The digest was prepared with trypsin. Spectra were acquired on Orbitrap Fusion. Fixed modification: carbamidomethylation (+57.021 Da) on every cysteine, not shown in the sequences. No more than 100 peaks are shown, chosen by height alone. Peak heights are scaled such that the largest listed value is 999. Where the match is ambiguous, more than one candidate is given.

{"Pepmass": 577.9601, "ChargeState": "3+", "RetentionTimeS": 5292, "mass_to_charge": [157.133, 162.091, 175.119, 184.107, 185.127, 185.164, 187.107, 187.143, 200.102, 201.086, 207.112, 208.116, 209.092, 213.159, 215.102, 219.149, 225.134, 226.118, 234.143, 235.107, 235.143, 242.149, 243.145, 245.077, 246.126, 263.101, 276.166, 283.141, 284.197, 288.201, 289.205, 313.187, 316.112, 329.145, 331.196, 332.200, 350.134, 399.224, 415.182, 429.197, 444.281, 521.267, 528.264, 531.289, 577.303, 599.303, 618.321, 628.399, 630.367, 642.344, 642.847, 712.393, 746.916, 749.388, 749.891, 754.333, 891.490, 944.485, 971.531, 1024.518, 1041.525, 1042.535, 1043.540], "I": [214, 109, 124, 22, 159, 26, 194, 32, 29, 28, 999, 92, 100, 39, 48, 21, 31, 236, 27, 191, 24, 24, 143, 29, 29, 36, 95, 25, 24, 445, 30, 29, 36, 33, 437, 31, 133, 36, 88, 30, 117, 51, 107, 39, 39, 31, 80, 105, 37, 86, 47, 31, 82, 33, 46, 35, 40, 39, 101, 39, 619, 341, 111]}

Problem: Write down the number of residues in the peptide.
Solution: Residue count: 15.

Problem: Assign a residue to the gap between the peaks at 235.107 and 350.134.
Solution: The separation is 115.027, consistent with aspartate (D) at residue mass 115.027.

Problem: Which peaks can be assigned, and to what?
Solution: y1 175.119 | y2 288.201 | y4 531.289 | y5 630.367 | y8 944.485 | y9 1041.525 | y9^2+ 521.267 | y11^2+ 642.344 | y13^2+ 749.388 | b2 235.107 | b3 350.134 | y9-NH3 1024.518 | a2 207.112 | internal DV-CO 187.107 | internal DV 215.102 | internal NK 243.145 | internal FD 263.101 | internal PGQ 283.141 | internal DVN 329.145 | a2 isotope 208.116 | y2 isotope 289.205 | y11^2+ isotope 642.847 | y13^2+ isotope 749.891 | y9 isotope 1042.535 | y9 2nd isotope 1043.540

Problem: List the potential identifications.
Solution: SFDVNKPGQEVQDLR, very strong, 99%